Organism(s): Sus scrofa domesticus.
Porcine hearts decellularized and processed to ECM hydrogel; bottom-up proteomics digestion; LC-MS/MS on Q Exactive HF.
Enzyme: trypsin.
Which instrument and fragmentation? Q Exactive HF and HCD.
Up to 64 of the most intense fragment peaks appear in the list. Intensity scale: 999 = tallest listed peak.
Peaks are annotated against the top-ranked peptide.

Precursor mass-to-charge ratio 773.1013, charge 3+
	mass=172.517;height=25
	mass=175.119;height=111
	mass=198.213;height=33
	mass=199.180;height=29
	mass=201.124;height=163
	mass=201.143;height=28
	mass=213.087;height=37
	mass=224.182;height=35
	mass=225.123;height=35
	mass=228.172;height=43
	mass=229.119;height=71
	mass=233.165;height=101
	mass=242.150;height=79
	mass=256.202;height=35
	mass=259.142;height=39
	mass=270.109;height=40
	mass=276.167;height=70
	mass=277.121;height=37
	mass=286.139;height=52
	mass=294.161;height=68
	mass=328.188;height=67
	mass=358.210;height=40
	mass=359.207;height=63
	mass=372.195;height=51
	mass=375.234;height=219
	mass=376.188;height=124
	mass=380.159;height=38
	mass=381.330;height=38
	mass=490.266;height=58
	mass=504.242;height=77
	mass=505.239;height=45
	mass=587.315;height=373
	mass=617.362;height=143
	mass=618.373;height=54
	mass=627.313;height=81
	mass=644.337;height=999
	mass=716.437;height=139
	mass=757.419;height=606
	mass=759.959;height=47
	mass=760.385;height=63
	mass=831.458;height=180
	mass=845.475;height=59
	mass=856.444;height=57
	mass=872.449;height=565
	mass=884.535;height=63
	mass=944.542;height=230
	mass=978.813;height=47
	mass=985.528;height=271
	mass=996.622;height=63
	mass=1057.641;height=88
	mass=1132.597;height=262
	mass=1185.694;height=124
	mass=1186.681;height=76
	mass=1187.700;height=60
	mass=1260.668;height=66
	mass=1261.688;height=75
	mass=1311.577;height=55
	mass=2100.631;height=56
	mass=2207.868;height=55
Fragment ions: y1 +R 175.119; y2 +T 276.167; y3 +V 375.234; y4 +D 490.266; y5 +P 587.315; y5^2 294.161; y6 +G 644.337; y7 +I 757.419; y8 +D 872.449; y9 +L 985.528; y10 +F 1132.597; y11 +Q 1260.668; b2 +VK 228.172; b5 +EFL 617.362; b6 +V 716.437; b7 +D 831.458; b8 +I 944.542; b9 +L 1057.641; b10 +Q 1185.694; y2-NH3 259.142; y3-NH3 358.210; y6-NH3 627.313; int(VT) 201.124; int(PD) 213.087; int(DI) 229.119; int(LQ) 242.150; int(GPD) 270.109; int(EF) 277.121; int(DIG) 286.139; int(LVD) 328.188; int(FLD) 376.188; int(QFLD) 504.242
Hits:
1. VKEFLVDILQFLDIGPDVTR (very high, 99%)
Modifications: none
Chemical formula: C108H173N25O31
Monoisotopic mass: 2316.2729 Da
Precursor error: +3.9 ppm
Intensity explained: 80%
Bond coverage: 16 of 19
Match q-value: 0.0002
Neutral mass: 2316.282 Da
Order not fixed by the main ion series: V1-K2, E3-L5